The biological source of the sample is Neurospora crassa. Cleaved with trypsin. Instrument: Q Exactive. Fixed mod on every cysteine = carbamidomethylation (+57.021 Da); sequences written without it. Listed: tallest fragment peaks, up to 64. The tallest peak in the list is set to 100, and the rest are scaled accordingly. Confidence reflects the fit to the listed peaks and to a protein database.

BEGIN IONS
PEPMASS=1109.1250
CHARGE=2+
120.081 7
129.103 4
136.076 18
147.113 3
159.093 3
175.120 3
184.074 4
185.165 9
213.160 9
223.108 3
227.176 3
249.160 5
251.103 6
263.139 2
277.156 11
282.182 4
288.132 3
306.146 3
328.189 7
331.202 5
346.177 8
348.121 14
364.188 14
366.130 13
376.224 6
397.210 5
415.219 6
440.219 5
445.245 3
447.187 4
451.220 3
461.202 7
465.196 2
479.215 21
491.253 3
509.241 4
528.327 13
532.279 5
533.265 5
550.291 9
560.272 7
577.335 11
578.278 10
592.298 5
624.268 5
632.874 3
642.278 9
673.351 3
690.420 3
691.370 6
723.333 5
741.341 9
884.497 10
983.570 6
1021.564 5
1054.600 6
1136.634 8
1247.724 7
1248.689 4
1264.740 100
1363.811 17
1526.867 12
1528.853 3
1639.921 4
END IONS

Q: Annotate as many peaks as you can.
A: y_1-H2O 129.10; imm(Y) 136.08; y_1 147.11; a_2 185.17; b_2 213.16; int(SY-CO) 223.11; int(YL-CO) 249.16; int(SY) 251.10; int(YV) 263.14; int(YL) 277.16; int(PLA) 282.18; b_3 328.19; int(SYL-H2O) 346.18; int(DSY-H2O) 348.12; int(SYL) 364.19; int(DSY) 366.13; int(LYV) 376.22; b_4-H2O 397.21; b_4 415.22; int(YLY) 440.22; int(VDSY) 465.20; int(DSYL) 479.22; y_4 528.33; a_5 550.29; b_5-H2O 560.27; b_5 578.28; y_11++ 632.87; b_6-H2O 673.35; b_6 691.37; y_7 884.50; y_8 983.57; y_9 1054.60; y_11-NH3 1247.72; y_11 1264.74; y_12 1363.81; y_13 1526.87

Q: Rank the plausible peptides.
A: IVDSYLYVPLAVNIEQRPK
Posterior probability: 90%
Other contenders: none close

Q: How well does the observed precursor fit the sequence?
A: The mass error is +6.7 ppm, as the calculated m/z is 1109.1175.